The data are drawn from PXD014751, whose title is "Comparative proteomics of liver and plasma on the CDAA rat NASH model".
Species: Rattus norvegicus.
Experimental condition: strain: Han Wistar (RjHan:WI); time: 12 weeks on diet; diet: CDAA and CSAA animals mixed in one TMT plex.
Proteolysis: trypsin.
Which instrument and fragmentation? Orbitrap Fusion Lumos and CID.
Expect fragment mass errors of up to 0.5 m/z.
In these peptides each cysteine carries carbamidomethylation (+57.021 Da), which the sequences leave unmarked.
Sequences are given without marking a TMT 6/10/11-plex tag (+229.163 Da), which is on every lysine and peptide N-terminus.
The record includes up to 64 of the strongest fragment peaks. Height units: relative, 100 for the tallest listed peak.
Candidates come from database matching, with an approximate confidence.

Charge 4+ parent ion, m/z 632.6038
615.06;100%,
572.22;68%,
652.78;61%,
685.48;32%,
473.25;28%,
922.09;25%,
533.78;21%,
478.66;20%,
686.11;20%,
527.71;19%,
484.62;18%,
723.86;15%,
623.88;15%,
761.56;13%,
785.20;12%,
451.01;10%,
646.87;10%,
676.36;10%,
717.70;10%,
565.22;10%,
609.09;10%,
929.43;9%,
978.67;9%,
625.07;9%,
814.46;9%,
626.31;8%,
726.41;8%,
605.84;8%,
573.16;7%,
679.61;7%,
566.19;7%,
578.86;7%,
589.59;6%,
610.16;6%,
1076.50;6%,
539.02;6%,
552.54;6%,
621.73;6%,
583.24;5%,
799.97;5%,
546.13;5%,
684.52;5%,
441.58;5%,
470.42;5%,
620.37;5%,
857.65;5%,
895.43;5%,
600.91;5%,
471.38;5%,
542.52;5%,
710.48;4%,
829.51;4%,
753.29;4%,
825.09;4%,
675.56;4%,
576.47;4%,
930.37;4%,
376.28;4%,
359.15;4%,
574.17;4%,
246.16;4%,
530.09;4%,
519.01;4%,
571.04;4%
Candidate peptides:
1. NIKHN[Deamidated]GNITFDEIVNIAR [likely, 65%]
2. N[Deamidated]IKHNGNITFDEIVNIAR [long shot, 30%]
Neutral mass: 2526.386 Da
Labelled peaks (first sequence): 615.06 b_12+++; 572.22 y_5+; 652.78 b_13+++; 685.48 y_6+; 473.25 y_4+; 922.09 b_12++; 533.78 b_5++ or b_10+++; 484.62 b_9+++; 723.86 b_15+++; 761.56 b_16+++; 785.20 b_17+++; 676.36 b_8++; 929.43 y_8+; 978.67 b_13++; 814.46 y_7+ or b_3+; 726.41 b_9++; 573.16 y_5+ 13C; 1076.50 y_9+; 799.97 b_10++; 930.37 y_8+ 13C; 359.15 y_3+; 246.16 y_2+